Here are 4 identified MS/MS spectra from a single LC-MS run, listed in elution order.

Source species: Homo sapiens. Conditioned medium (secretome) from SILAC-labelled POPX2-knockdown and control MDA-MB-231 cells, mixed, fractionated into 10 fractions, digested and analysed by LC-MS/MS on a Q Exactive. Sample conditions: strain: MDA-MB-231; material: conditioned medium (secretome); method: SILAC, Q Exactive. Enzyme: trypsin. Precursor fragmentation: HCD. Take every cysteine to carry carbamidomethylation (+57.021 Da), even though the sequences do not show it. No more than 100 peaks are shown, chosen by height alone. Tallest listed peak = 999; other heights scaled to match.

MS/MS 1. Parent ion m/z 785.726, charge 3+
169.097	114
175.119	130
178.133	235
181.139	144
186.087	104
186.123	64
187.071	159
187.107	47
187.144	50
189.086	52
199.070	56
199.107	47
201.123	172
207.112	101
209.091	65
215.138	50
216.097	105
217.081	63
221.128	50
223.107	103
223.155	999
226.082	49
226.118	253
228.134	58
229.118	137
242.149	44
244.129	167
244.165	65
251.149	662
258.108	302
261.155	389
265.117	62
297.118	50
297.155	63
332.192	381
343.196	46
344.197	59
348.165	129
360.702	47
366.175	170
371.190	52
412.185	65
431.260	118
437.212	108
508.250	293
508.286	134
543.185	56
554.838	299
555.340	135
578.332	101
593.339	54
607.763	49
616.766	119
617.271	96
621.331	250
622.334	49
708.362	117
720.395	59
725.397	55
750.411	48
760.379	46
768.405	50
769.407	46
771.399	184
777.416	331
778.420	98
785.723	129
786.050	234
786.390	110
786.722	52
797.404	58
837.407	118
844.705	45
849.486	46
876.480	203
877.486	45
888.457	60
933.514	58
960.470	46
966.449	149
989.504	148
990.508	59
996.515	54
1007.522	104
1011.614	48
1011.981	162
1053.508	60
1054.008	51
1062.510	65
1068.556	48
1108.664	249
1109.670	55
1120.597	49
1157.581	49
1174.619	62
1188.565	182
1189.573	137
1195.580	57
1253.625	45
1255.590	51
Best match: HIDAALSEENTGKTYFFVANK
Confidence in the match: 99%
Other candidates: none in contention
Protein: Interstitial collagenase (MMP1, P03956)
Marked peaks: a2 223.155 | b2 251.149 | y2 261.155 | y3 332.192 | internal DAA 258.108 | b5 508.250 | b6 621.331 | internal LS 201.123 | b3 366.175 | y2-NH3 244.129 | internal DA 187.071 | b9 966.449 | y8 989.504 | internal ID 229.118 | b3-H2O 348.165 | prec^3 785.723 | y4 431.260 | b8 837.407 | b7 708.362 | b4 437.212 | internal NT 216.097 | internal AN 186.087 | y5 578.332 | internal TYF 412.185 | internal GK 186.123 | internal SE 217.081 | y10 1174.619 | internal TY 265.117 | y7 888.457 | y8 13C 990.508 | internal SE-H2O 199.070 | y6 725.397 | a6 593.339 | internal IDAA 371.190 | internal SE-CO 189.086 | b6 13C 622.334 | internal AALS 343.196

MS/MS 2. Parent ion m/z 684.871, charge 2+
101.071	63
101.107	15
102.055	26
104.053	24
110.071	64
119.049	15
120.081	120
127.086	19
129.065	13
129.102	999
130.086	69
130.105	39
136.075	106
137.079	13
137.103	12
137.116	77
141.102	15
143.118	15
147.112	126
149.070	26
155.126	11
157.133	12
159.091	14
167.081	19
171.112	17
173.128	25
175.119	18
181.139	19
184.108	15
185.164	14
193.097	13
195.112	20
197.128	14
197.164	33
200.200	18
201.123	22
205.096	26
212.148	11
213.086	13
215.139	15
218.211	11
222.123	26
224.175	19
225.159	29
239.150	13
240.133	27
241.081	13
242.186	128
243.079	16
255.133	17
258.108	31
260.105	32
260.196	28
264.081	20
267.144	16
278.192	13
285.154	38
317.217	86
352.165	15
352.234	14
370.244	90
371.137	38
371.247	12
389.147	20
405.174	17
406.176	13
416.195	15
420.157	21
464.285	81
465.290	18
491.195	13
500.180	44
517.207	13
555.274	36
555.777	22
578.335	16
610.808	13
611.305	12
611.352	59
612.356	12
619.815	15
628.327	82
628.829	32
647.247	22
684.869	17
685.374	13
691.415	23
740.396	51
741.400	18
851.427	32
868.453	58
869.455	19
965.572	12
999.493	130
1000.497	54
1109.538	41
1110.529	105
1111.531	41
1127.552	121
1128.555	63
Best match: LKQMQEFFGLK
Confidence in the match: 99%
Other candidates: none in contention
Protein: Interstitial collagenase (MMP1, P03956)
Marked peaks: y1-H2O 129.102 | y8 999.493 | b2 242.186 | y1 147.112 | y9 1127.552 | imm. F 120.081 | y9-NH3 1110.529 | b3 370.244 | y3 317.217 | y10^2 628.327 | y4 464.285 | y1-NH3 130.086 | y9 13C 1128.555 | imm. Q 101.071 | y5 611.352 | y7 868.453 | y8 13C 1000.497 | y6 740.396 | b9 1109.538 | y9-NH3 13C 1111.531 | y1-H2O 13C 130.105 | internal MQE-H2O 371.137 | b9^2 555.274 | y7-NH3 851.427 | y10^2 13C 628.829 | b2-NH3 225.159 | y2 260.196 | imm. E 102.055 | imm. M 104.053 | b9^2 13C 555.777 | internal MQE 389.147 | y7 13C 869.455 | b2-H2O 224.175 | y6 13C 741.400 | y4 13C 465.290 | internal QEF 405.174 | prec^2 684.869 | y10-NH3^2 619.815 | internal FFG 352.165 | imm. K 101.107 | b3-H2O 352.234 | prec^2 13C 685.374 | internal QMQE 517.207 | y5 13C 612.356 | b3 13C 371.247

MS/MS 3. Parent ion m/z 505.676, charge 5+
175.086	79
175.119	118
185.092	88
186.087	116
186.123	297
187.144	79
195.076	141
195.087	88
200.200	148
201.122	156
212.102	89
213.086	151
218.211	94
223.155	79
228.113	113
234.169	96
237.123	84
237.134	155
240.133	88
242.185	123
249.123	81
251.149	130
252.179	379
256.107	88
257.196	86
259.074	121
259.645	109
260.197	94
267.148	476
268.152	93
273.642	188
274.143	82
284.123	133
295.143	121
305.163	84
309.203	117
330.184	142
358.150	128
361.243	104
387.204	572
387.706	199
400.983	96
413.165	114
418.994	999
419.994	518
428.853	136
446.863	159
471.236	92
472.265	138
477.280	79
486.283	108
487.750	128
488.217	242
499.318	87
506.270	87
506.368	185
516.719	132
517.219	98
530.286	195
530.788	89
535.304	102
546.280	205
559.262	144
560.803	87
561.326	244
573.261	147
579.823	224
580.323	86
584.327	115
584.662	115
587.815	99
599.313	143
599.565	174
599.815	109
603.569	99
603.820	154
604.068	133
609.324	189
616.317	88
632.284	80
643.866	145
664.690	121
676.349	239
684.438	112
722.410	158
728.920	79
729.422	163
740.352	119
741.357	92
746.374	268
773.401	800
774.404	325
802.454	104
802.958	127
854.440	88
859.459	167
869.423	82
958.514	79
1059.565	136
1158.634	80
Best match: LKQM[Oxidation]QEFFGLKVTGKPDAETLK
Confidence in the match: 99%
Other candidates: none in contention
Protein: Interstitial collagenase (MMP1, P03956)
Marked peaks: y7 773.401 | y7^2 387.204 | y7 13C 774.404 | y5 561.326 | y6 676.349 | y11^2 579.823 | y7^2 13C 387.706 | y10^2 530.286 | y4-NH3^2 237.134 | y12^2 643.866 | y10 1059.565 | internal PDA 284.123 | y15^2 13C 802.958 | b2 242.185 | y16^3 584.327 | y16^3 13C 584.662 | internal PDAE 413.165 | y14^3 486.283 | y3 361.243 | y15^2 802.454 | y15^3 535.304 | y2 260.197 | y10^2 13C 530.788 | y11^2 13C 580.323 | y11 1158.634 | y14^2 728.920 | y9 958.514

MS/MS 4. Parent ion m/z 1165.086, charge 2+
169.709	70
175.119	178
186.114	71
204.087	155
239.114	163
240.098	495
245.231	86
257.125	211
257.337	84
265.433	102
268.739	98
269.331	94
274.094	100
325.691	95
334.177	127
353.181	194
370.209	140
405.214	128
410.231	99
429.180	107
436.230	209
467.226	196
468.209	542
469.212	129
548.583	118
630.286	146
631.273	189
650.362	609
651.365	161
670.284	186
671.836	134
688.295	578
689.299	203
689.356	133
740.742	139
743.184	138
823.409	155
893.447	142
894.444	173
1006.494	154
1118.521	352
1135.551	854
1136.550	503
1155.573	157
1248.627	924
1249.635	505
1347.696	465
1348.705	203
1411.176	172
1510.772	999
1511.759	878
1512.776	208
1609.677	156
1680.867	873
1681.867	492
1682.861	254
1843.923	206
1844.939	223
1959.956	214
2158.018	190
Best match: QQLDYGIYVINQAGDTIFNR isolated at M+1
Confidence in the match: 90%
Other candidates: none in contention
Protein: Beta-1,4-galactosyltransferase 1 (B4GALT1, P15291)
Marked peaks: y13 1510.772 | y11 1248.627 | y15 1680.867 | y10 1135.551 | y5 650.362 | b6-NH3 688.295 | b4-NH3 468.209 | y11 13C 1249.635 | y10 13C 1136.550 | b2-NH3 240.098 | y15 13C 1681.867 | y12 1347.696 | y10-NH3 1118.521 | y15 13C2 1682.861 | y16 13C 1844.939 | b2 257.125 | y3 436.230 | y16 1843.923 | b6-NH3 13C 689.299 | y12 13C 1348.705 | b4-H2O 467.226 | b3-NH3 353.181 | b5-NH3 631.273 | y1 175.119 | y8 13C 894.444 | b2-H2O 239.114 | y5 13C 651.365 | prec-H2O^2 1155.573 | b5-H2O 630.286 | y8 893.447 | b3 370.209 | b4-NH3 13C 469.212 | internal YGI 334.177